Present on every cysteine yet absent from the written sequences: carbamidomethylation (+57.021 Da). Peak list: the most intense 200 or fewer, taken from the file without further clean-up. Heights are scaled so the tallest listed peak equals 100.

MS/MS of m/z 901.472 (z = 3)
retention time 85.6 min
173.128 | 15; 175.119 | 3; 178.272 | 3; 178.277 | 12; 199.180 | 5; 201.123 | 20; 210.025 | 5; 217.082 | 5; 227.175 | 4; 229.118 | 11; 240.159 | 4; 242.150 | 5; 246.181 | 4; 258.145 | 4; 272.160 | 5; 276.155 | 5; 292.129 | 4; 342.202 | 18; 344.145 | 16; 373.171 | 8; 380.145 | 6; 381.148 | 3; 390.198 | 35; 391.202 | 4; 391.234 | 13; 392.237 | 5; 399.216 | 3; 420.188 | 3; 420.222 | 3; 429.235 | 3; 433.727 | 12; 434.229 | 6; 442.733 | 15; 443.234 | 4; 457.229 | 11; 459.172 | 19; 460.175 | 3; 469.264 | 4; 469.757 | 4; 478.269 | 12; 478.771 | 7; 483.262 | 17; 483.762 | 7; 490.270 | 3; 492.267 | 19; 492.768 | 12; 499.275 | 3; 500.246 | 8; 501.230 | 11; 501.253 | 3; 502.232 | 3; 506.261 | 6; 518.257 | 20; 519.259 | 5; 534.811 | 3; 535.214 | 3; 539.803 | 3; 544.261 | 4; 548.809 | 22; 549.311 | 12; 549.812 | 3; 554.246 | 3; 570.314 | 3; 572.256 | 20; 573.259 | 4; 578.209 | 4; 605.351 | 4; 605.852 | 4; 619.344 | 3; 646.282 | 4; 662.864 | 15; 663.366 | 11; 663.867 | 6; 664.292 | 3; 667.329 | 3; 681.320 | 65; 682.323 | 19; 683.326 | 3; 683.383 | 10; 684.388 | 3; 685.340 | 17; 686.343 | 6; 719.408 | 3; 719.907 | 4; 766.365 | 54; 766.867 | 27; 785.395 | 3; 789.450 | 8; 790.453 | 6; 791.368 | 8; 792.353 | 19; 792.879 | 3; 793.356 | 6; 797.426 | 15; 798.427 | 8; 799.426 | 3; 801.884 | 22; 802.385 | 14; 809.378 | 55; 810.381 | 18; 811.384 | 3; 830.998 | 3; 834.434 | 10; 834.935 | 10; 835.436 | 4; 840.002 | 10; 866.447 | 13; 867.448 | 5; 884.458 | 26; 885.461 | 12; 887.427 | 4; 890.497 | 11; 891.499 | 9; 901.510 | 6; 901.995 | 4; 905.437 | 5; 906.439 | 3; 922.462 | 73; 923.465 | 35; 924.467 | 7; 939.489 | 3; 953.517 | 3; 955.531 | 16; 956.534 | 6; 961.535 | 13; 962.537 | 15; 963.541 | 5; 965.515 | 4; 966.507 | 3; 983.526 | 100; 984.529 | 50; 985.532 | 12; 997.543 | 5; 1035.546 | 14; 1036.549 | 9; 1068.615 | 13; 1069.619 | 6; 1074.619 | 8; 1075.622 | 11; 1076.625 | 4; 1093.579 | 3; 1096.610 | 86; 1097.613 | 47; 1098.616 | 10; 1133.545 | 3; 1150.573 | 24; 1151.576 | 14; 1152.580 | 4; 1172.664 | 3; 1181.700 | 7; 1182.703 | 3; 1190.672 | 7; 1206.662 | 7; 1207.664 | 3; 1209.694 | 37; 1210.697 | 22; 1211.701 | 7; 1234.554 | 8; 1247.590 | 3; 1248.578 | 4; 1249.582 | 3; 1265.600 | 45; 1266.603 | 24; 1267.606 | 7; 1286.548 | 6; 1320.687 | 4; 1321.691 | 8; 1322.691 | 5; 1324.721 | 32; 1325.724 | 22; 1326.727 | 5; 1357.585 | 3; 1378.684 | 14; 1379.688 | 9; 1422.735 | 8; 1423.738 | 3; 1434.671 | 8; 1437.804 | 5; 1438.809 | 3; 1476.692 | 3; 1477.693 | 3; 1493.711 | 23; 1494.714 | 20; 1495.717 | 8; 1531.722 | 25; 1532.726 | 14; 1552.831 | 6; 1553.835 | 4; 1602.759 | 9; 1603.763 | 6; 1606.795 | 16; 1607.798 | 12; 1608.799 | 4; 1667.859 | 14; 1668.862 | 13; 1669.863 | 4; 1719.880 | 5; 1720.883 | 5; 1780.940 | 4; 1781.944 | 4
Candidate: VANRELNSVIIDLDDILQYQNEK
Assignment confidence: secure
Chemical formula: C117H192N32O41
Cleavages seen: 16 of 22
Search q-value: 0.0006
Order not fixed by the main ion series: V1-L6, E22-K23
Peaks accounted for:
276.155,y2
390.198,y3
518.257,y4
681.320,y5
809.378,y6
922.462,y7
1035.546,y8
1150.573,y9
1265.600,y10
1378.684,y11
1493.711,y12
1606.795,y13
1719.880,y14
683.383,b6
797.426,b7
399.216,b7 2+
884.458,b8
442.733,b8 2+
983.526,b9
492.267,b9 2+
1096.610,b10
548.809,b10 2+
1209.694,b11
605.351,b11 2+
1324.721,b12
662.864,b12 2+
1437.804,b13
719.408,b13 2+
1552.831,b14
1667.859,b15
834.434,b15 2+
1780.940,b16
258.145,y2-H2O
373.171,y3-NH3
500.246,y4-H2O
501.230,y4-NH3
664.292,y5-NH3
791.368,y6-H2O
792.353,y6-NH3
905.437,y7-NH3
1133.545,y9-NH3
1247.590,y10-H2O
1248.578,y10-NH3
1476.692,y12-NH3
866.447,b8-H2O
433.727,b8-H2O 2+
965.515,b9-H2O
966.507,b9-NH3
483.262,b9-H2O 2+
539.803,b10-H2O 2+
955.531,a9
1068.615,a10
1181.700,a11
199.180,int II-CO
201.123,int ID-CO
227.175,int II
229.118,int ID
242.150,int LQ
292.129,int QY
342.202,int IID
344.145,int DLD
420.188,int QYQ
457.229,int IDLD
459.172,int DLDD
535.214,int YQNE
391.202,y3 iso1
434.229,b8-H2O 2+ iso1
443.234,b8 2+ iso1
460.175,int DLDD iso1
483.762,b9-H2O 2+ iso1
492.768,b9 2+ iso1
501.253,y4-H2O iso1
502.232,y4-NH3 iso1
519.259,y4 iso1
549.311,b10 2+ iso1
549.812,b10 2+ iso2
605.852,b11 2+ iso1
663.366,b12 2+ iso1
663.867,b12 2+ iso2
682.323,y5 iso1
683.326,y5 iso2
684.388,b6 iso1
719.907,b13 2+ iso1
793.356,y6-NH3 iso1
798.427,b7 iso1
799.426,b7 iso2
810.381,y6 iso1
811.384,y6 iso2
834.935,b15 2+ iso1
835.436,b15 2+ iso2
867.448,b8-H2O iso1
885.461,b8 iso1
906.439,y7-NH3 iso1
923.465,y7 iso1
924.467,y7 iso2
956.534,a9 iso1
984.529,b9 iso1
985.532,b9 iso2
1036.549,y8 iso1
1069.619,a10 iso1
1097.613,b10 iso1
1098.616,b10 iso2
1151.576,y9 iso1
1152.580,y9 iso2
1182.703,a11 iso1
1210.697,b11 iso1
1211.701,b11 iso2
1249.582,y10-NH3 iso1
1266.603,y10 iso1
1267.606,y10 iso2
1325.724,b12 iso1
1326.727,b12 iso2
1379.688,y11 iso1
1438.809,b13 iso1
1477.693,y12-NH3 iso1
1494.714,y12 iso1
1495.717,y12 iso2
1553.835,b14 iso1
1607.798,y13 iso1
1608.799,y13 iso2
1668.862,b15 iso1
1669.863,b15 iso2
1720.883,y14 iso1
1781.944,b16 iso1

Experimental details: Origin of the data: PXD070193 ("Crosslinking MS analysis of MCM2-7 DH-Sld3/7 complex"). Sample: Saccharomyces cerevisiae. Crosslinking mass spectrometry was used to check the 3D organisation of the phosphorylated MCM2-7 double hexamer bound to Sld3-Sld7, especially the flexible Sld3/7 regions, in support of cryo-EM models. A single BS3-crosslinked preparation was digested and fractionated by size exclusion chromatography, and each fraction was analysed by LC-MS/MS, with some fractions injected twice. Recorded for this sample: run type: fraction series; material: purified MCM2-7 double hexamer-Sld3/Sld7 protein complex; treatment: BS3 crosslinking; dose: 5 mM BS3; extract: tryptic peptides, size exclusion enriched crosslinked peptides; fraction: SEC fraction 8. The enzyme used for digestion was trypsin. The instrument used was Orbitrap Fusion Lumos.